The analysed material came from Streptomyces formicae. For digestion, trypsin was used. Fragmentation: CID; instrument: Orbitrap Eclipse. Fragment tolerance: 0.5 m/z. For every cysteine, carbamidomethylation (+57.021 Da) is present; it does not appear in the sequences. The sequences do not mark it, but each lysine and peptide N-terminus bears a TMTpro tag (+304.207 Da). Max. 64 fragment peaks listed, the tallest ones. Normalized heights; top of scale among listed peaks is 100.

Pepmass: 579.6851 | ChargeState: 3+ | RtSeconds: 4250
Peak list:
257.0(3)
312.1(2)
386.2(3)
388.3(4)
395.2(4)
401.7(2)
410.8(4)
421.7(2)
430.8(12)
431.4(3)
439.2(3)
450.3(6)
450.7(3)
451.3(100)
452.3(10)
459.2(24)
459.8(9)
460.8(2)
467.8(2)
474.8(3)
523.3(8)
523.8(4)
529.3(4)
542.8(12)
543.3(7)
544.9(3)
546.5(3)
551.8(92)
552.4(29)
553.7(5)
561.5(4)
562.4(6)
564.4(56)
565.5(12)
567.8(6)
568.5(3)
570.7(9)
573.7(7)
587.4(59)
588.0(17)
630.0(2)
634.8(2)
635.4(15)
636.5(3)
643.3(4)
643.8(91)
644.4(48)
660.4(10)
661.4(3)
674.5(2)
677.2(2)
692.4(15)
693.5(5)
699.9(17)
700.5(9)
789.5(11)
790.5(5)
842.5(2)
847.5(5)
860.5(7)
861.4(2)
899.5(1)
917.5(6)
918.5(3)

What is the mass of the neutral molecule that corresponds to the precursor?
1736.033 Da, which is the difference m/z − 1.00728 multiplied by 3.

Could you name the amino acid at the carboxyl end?
That is lysine (K).

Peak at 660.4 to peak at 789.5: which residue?
The step is 129.1; glutamate (E) has residue mass 129.0 and matches it.

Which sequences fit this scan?
* ELIEAGQGALK 99%

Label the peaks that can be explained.
y5^2	410.8
b5^2	430.8
y6^2	439.2
y1	451.3
y1 iso1	452.3
b6^2	459.2
y7^2	474.8
b7^2	523.3
b2-18	529.3
b8-18^2	542.8
b8^2	551.8
y2	564.4
y2 iso1	565.5
b9^2	587.4
y3	635.4
y3 iso1	636.5
b10^2	643.8
b3	660.4
b3 iso1	661.4
y4-18	674.5
y4	692.4
y4 iso1	693.5
b4	789.5
b4 iso1	790.5
b5-18	842.5
b5	860.5
b5 iso1	861.4
b6	917.5
b6 iso1	918.5

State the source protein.
serine-type D-Ala-D-Ala carboxypeptidase (KY5_3489c, A0A291QAI1), residues 881 to 891.

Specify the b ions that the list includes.
b3, b4, b5, b6, b7, b8, b9 and b10.